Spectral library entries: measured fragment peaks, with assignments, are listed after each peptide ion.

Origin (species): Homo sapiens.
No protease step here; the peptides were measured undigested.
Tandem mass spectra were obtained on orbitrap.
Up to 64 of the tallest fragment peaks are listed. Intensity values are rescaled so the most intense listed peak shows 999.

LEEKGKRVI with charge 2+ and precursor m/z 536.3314
84.081 62 Imm-K-NH3
86.097 70 Imm-L/I
110.072 10
129.103 107
167.056 46
215.140 83 a2+
239.095 15
240.135 48
243.135 84 b2+
299.062 188
344.977 18
359.029 25
372.179 16 b3+
387.271 16 y3+
415.038 61
462.274 12 b8-NH3++
503.110 11
515.370 19 y4+
572.389 185 y5+
579.239 16
683.449 14
698.437 16
700.485 148 y6+
795.311 53
811.512 152 y7-H2O+
829.527 304 y7+
841.491 22 b7+
878.349 46
912.565 34 a8+
940.559 158 b8+
942.344 17
958.572 247 y8+
989.424 13
1006.442 56
1035.639 25
1053.418 22
1053.628 43
1071.469 58
1071.653 999 p+
ID confidence: firm